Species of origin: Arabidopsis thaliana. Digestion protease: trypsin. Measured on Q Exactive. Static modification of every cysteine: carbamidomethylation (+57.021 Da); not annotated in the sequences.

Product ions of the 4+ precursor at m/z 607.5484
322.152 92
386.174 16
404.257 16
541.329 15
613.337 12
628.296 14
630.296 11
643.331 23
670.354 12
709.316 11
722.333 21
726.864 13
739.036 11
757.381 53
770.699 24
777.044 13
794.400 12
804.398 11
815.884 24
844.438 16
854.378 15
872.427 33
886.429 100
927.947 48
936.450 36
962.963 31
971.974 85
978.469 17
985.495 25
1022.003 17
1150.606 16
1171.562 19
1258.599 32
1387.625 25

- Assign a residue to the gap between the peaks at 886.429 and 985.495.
  Taking the difference yields 99.066, in agreement with valine (V), residue mass 99.068.

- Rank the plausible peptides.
  VDGNVAQLDKESGEVESEHSGLK
Estimated confidence: very strong, 99%
Other candidates: none

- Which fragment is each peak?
  386.174 b4, 404.257 y4, 670.354 y6, 757.381 y7, 815.884 y15^2, 872.427 y16^2, 886.429 y8, 927.947 y17-NH3^2, 936.450 y17^2, 962.963 y18-H2O^2, 971.974 y18^2, 985.495 y9, 1171.562 y11, 1258.599 y12, 1387.625 y13

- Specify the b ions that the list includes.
  b4.

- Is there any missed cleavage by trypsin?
  1, located after K10.